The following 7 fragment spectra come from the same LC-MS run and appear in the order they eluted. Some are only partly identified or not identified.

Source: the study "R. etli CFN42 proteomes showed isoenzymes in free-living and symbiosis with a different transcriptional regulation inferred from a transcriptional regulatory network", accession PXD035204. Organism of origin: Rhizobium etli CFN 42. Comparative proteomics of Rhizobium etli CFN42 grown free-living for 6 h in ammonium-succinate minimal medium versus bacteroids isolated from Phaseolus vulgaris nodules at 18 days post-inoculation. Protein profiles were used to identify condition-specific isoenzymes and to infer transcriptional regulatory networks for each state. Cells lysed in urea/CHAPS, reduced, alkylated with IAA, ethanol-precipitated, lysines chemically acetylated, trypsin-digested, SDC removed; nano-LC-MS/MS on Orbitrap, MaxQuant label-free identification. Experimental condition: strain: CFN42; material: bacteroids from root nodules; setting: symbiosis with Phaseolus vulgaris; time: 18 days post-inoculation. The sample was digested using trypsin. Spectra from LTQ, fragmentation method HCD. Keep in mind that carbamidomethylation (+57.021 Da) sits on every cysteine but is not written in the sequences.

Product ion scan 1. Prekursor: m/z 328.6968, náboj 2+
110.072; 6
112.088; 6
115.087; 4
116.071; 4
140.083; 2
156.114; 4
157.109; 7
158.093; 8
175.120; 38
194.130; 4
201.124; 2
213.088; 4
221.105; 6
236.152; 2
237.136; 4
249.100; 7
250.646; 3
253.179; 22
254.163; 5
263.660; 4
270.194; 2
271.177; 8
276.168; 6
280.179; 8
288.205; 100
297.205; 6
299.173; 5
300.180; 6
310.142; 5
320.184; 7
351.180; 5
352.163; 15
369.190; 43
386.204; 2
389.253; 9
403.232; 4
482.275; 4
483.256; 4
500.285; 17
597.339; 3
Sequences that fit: unassigned

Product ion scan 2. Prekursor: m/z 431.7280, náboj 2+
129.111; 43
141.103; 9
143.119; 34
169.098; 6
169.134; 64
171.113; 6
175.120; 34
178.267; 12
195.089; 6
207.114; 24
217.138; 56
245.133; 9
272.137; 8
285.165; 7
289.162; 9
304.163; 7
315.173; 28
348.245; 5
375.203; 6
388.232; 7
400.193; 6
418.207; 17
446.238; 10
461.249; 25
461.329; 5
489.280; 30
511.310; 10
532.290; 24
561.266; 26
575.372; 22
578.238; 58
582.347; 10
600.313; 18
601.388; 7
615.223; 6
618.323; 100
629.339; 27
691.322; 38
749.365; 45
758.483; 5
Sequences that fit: {"LMETVNR": 0.90}
Identified fragments:
175.120	y1+
217.138	a2+
245.133	b2+
272.137	y2-NH3+
289.162	y2+
388.232	y3+
489.280	y4+
600.313	y5-H2O+
618.323	y5+
749.365	y6+

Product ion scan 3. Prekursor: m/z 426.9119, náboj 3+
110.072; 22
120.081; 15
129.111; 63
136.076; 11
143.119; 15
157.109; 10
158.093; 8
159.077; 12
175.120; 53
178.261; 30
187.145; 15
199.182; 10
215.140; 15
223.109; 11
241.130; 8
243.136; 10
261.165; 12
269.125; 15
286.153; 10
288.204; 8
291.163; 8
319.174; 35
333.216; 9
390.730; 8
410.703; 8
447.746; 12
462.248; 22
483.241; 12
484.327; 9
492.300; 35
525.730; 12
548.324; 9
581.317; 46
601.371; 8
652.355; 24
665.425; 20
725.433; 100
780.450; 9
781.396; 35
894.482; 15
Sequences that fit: {"LTGLLEAPHTAR": 0.99}
Identified fragments:
110.072	immonium H
157.109	y1-H2O+
158.093	y1-NH3+
175.120	y1+
187.145	a2+
215.140	b2+
291.163	y5++
447.746	y8++
581.317	y5+
652.355	y6+
781.396	y7+
894.482	y8+

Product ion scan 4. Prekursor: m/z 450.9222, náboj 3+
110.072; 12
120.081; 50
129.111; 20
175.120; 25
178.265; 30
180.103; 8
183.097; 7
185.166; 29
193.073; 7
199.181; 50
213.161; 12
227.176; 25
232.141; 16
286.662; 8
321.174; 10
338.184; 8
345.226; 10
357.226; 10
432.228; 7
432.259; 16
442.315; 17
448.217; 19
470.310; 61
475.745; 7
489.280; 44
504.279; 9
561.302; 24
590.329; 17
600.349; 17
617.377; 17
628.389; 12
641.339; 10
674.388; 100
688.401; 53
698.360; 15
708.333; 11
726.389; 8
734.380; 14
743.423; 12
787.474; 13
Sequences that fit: {"RLSIFGSTGSIGR": 0.99}
Identified fragments:
120.081	immonium F
175.120	y1+
232.141	y2+
286.662	y6-H2O++
345.226	y3+
357.226	b3+
432.228	y9-H2O++
432.259	y4+
442.315	a4+
470.310	b4+
489.280	y5+
590.329	y6+
600.349	b5-NH3+
617.377	b5+
734.380	y8+
743.423	b7-H2O+

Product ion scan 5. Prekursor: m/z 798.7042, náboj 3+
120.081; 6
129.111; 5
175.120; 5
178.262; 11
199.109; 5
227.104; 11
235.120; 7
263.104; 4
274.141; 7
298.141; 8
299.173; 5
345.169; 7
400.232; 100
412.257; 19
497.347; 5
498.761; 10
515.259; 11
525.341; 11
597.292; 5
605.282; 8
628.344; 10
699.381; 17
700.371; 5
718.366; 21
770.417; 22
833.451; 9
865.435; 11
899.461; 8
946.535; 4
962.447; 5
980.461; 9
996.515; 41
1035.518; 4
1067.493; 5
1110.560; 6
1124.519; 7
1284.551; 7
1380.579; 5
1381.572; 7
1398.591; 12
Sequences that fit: {"HPQGNALFDSGCNPEAAIDPGAR": 0.99}
Identified fragments:
120.081	immonium F
175.120	y1+
199.109	internal PE-CO
227.104	internal PE
235.120	b2+
263.104	internal FD
298.141	internal PEA
299.173	internal NAL
345.169	b3-H2O+
400.232	y4+
498.761	y10++
515.259	y5+
597.292	internal PEAAID
605.282	b6+
628.344	y6+
699.381	y7+
718.366	b7+
770.417	y8+
865.435	b8+
899.461	y9+
962.447	b9-H2O+
980.461	b9+
996.515	y10+
1067.493	b10+
1110.560	y11+
1124.519	b11+
1284.551	b12+
1380.579	b13-H2O+
1381.572	b13-NH3+
1398.591	b13+

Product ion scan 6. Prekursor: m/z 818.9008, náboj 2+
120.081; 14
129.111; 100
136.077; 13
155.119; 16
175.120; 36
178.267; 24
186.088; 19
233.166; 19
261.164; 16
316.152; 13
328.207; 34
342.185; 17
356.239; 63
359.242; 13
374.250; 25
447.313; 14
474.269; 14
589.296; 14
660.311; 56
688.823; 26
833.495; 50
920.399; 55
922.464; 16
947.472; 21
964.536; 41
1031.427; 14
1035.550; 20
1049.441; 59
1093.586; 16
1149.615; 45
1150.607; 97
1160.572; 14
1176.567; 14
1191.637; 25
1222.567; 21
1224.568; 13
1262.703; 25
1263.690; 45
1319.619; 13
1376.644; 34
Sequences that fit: {"MPLATNDFSPIM[Oxidation]QR": 0.50, "other": 0.50}
Identified fragments:
120.081	immonium F
175.120	y1+
342.185	b3+
1160.572	y10-CH4SO+
1224.568	y10+

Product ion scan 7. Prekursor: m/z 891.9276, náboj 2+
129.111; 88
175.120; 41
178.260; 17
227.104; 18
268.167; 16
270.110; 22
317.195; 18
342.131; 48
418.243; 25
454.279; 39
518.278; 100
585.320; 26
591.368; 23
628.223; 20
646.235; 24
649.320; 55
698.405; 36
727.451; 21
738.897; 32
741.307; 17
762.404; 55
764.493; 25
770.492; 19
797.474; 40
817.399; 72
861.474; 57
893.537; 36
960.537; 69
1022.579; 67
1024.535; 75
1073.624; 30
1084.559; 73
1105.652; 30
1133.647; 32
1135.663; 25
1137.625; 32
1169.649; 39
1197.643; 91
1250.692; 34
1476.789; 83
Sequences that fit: {"DTAGDDALYVLMPM[Oxidation]RV": 0.90}
Identified fragments:
270.110	b3-H2O+
454.279	y4-CH4SO+
518.278	y4+
585.320	y5-CH4SO+
628.223	b7-H2O+
646.235	b7+
649.320	y5+
698.405	y6-CH4SO+
741.307	b8-H2O+
762.404	y6+
797.474	y7-CH4SO+
861.474	y7+
960.537	y8-CH4SO+
1024.535	y8+
1073.624	y9-CH4SO+
1137.625	y9+